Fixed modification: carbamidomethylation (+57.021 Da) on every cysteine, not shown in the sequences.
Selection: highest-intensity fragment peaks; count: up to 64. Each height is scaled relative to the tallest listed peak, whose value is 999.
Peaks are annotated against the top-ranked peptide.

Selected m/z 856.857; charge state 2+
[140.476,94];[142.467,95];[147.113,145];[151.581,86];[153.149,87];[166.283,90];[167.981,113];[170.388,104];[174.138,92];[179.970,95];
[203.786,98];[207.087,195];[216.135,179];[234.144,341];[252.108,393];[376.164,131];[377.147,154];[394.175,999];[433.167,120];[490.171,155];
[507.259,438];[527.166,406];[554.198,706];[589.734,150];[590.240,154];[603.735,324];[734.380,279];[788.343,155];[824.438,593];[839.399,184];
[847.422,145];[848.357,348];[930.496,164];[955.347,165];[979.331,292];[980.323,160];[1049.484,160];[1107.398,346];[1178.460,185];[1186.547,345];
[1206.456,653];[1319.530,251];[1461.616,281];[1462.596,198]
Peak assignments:
y1 +K: 147.113
y2 +S: 234.144
y3 +C: 394.175
y4 +I: 507.259
y7 +AGV: 734.380
y10 +AED: 1049.484
y11 +H: 1186.547
y13 +CD: 1461.616
b2 +HN: 252.108
b4 +CD: 527.166
b8: 979.331
b8++: 490.171
b10 +AG: 1107.398
b10++: 554.198
b11 +V: 1206.456
b11++: 603.735
b12 +I: 1319.530
y2-H2O: 216.135
y3-H2O: 376.164
y3-NH3: 377.147
a11: 1178.460
prec-NH3++: 848.357
Best candidate: HNCDHAEDAGVICSK 0.99
PTMs: only the fixed ones; Theoretical neutral mass: 1711.7043 Da; Intensity explained: 69%; Bond coverage: 9 of 14; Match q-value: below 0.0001; Source protein: Scavenger receptor cysteine-rich type 1 protein M130 (CD163, Q86VB7); Residues: 246-260; Organism: Homo sapiens; Precursor neutral mass: 1711.699 Da

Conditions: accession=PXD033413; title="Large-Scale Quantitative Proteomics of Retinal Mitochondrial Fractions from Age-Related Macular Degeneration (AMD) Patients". This sample is of Homo sapiens origin. Sample details: material: retinal pigment epithelium, organelle-enriched fraction; clinical group: early AMD (Minnesota Grading System stage 2). Peptides were generated by digestion with trypsin. Which instrument? Orbitrap Fusion Lumos.